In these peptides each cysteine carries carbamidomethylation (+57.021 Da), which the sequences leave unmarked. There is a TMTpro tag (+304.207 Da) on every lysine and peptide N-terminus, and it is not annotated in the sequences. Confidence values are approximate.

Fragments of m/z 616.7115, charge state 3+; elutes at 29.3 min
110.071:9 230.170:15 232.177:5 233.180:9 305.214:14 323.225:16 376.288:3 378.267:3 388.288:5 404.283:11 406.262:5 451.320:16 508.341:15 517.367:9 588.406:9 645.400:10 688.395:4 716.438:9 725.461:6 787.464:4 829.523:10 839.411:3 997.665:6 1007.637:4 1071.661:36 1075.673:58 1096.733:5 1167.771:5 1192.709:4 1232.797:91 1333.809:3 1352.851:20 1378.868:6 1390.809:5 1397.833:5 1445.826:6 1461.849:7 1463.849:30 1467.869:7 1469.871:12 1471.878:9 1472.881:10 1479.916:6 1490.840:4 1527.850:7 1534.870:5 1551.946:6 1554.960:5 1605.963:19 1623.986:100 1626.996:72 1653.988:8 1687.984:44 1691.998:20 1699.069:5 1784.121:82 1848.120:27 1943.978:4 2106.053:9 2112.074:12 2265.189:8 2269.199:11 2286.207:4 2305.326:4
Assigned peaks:
305.214  intact tag
378.267  a(1)+
406.262  b(1)+
451.320  y(1)+
688.395  b(4)-CH4SO+
787.464  b(5)-CH4SO+
997.665  y(3)+
1096.733  y(4)+
1167.771  y(5)+
1333.809  b(7)-CH4SO+
1378.868  y(7)-CH4SO+
1848.120  p+
Match: TM(ox)QAVNKK
Confidence: 90%
Other candidates: none found
Chemical formula: C62[13C]21H145N15[15N]6O22S
Monoisotopic mass: 1847.1120 Da
Precursor error: +0.3 ppm
Intensity explained: 10%
Backbone bonds with an ion: 5 of 7
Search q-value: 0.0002
From protein: Charged multivesicular body protein 2B (Chmp2b, A0A8I6AB52)
Location: 124-131
Protein's organism: Rattus norvegicus
Residues whose order the peaks leave open: M2-Q3, N6-K7

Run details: Sampled organism(s): Rattus norvegicus. The sample: material: hippocampus; time: aged (70 weeks old at start); tmt mix: ethanol gavage and water gavage rats; fraction: 14. Digestion enzyme: trypsin. Measurements were performed with Q Exactive HF as the instrument.